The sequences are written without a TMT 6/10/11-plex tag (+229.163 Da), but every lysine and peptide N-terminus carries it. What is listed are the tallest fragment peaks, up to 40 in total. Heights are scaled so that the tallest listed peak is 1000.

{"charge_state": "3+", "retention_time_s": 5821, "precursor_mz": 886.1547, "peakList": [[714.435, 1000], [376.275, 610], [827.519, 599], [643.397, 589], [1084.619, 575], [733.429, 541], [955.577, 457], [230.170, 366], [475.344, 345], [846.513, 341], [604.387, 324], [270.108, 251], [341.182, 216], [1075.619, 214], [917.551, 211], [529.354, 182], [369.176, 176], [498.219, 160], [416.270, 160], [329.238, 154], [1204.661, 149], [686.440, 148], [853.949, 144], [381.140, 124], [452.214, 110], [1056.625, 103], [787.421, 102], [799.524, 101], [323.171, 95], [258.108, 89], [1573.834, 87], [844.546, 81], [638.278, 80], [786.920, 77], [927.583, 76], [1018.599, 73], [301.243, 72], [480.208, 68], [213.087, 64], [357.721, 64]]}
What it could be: {"VSLNALQEPDGVEGTAIEEVK": "99%"}
PTMs: only the fixed ones
Monoisotopic mass: 2655.4373 Da
Error: +1.9 ppm
Explained intensity: 89%
Cleavages seen: 17 of 20
Measured neutral mass: 2655.442 Da
Order taken from the database: P9-V12
Marked peaks: 213.087 int PD | 230.170 whole tag | 258.108 int QE | 270.108 int PDG | 301.243 a(1) | 329.238 b(1) | 369.176 int PDGV | 376.275 y(1) | 416.270 b(2) | 475.344 y(2) | 498.219 int PDGVE | 529.354 b(3) | 604.387 y(3) | 643.397 b(4) | 686.440 a(5) | 714.435 b(5) | 733.429 y(4) | 786.920 y(13)++ | 787.421 y(13)++ isotope | 799.524 a(6) | 827.519 b(6) | 846.513 y(5) | 917.551 y(6) | 927.583 a(7) | 955.577 b(7) | 1018.599 y(7) | 1056.625 a(8) | 1075.619 y(8) | 1084.619 b(8) | 1204.661 y(9)

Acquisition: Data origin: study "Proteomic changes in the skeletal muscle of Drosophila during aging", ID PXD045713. The sample derives from Drosophila melanogaster. Experimental condition: run type: fraction series; strain: w1118; material: thorax (skeletal muscle), male; mixed conditions: age 1 week and 8 weeks; fraction: 12. Peptides were generated by digestion with trypsin. Tandem mass spectra were obtained on Orbitrap Fusion by means of HCD fragmentation.